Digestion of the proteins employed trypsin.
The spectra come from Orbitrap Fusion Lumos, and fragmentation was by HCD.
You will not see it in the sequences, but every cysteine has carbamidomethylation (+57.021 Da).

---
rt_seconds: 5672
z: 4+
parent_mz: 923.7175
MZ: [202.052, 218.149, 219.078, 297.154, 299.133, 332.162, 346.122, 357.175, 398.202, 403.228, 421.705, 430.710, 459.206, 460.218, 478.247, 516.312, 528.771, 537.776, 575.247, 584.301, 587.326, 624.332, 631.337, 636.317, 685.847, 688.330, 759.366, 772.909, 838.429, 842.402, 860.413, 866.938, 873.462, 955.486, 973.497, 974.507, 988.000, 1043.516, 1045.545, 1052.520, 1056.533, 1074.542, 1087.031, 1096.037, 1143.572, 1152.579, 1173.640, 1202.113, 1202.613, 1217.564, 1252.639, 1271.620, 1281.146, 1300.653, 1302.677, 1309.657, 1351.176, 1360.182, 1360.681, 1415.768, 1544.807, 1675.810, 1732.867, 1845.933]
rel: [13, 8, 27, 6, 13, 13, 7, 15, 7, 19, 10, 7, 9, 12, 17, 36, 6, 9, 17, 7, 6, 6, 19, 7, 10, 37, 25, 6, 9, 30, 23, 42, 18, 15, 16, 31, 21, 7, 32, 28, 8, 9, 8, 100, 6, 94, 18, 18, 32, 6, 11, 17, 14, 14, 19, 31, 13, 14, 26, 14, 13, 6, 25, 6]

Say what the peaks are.
y2 +AK: 218.149
y4 +GQ: 403.228
y5 +L: 516.312
y6 +D: 631.337
y8 +LE: 873.462
y9 +T: 974.507
y10 +A: 1045.545
y11 +K: 1173.640
y11(2+): 587.326
y12 +E: 1302.677
y13 +L: 1415.768
y14 +E: 1544.807
y14(2+): 772.909
y15(2+) +M: 838.429
y16 +G: 1732.867
y16(2+): 866.938
y18(2+) +EI: 988.000
y19(2+) +E: 1052.520
y20(2+) +S: 1096.037
y21(2+) +I: 1152.579
y22(2+) +V: 1202.113
y23(2+) +T: 1252.639
y24(2+) +G: 1281.146
y25(2+) +G: 1309.657
y26(2+) +T: 1360.182
b2 +AM(+15.99): 219.078
b3 +L: 332.162
b4 +Q: 460.218
b5 +D: 575.247
b6 +I: 688.330
b7 +A: 759.366
b8 +T: 860.413
b9 +L: 973.497
b10 +T: 1074.542
y19-18(2+): 1043.516
y20-18(2+): 1087.031
y21-18(2+): 1143.572
y25-18(2+): 1300.653
b6-64: 624.332
b8-18: 842.402
b9-18: 955.486
b10-18: 1056.533
b13-18: 1271.620
internal-SEE: 346.122
internal-LQD: 357.175
internal-ISEE: 459.206
y22(2+) iso1: 1202.613
y26(2+) iso1: 1360.681

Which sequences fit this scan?
#1 AM(+15.99)LQDIATLTGGTVISEEIGMELEKATLEDLGQAK 99%

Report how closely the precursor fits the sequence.
A theoretical m/z of 923.7219 puts the error at -4.7 ppm.